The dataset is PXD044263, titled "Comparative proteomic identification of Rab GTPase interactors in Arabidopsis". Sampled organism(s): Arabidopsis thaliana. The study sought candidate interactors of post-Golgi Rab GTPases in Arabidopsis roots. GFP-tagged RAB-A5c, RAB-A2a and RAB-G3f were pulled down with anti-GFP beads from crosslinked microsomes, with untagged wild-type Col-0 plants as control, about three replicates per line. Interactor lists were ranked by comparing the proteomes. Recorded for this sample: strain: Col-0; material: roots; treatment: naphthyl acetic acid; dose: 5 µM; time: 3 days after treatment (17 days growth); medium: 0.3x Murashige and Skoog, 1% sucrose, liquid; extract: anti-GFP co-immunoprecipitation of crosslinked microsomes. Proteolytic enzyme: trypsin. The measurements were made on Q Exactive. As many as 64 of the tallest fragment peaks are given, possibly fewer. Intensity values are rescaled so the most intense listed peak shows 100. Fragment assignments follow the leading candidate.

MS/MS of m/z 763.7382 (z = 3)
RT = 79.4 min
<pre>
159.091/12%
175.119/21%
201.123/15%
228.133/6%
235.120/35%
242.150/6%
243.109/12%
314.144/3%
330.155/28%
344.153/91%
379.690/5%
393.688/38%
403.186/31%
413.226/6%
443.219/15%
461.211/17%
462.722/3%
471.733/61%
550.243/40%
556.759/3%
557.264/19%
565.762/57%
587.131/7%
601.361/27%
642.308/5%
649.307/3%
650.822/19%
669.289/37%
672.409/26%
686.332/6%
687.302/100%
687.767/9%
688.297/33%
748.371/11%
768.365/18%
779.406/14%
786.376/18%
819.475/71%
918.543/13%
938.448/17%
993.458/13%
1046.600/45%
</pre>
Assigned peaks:
- 601.361: y(5)
- 672.409: y(6) +A
- 819.475: y(7) +F
- 918.543: y(8) +V
- 1046.600: y(10) +GA
- 235.120: b(2) +HP
- 550.243: b(4) +WE
- 687.302: b(5) +H
- 344.153: b(5)^2+
- 786.376: b(6) +V
- 393.688: b(6)^2+
- 443.219: b(7)^2+ +V
- 471.733: b(8)^2+ +G
- 565.762: b(10)^2+ +MG
- 650.822: b(12)^2+ +LG
- 686.332: b(13)^2+ +A
- 403.186: b(3)-18
- 669.289: b(5)-18
- 768.365: b(6)-18
- 462.722: b(8)-18^2+
- 556.759: b(10)-18^2+
- 228.133: internal GLG
- 242.150: internal QL
- 243.109: internal NQ
- 314.144: internal ANQ
- 649.307: internal PWEHV
- 159.091: immonium W
Assignment: HPWEHVVGMGLGAVFANQLVK
Match confidence: confident
PTMs: none; Molecular formula: C106H161N29O26S; Theoretical neutral mass: 2288.1888 Da; Mass error: +1.7 ppm; Share of listed intensity explained: 78%; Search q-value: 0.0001; Order taken from the database: H1-P2, W3-E4, M9-G10, N17-K21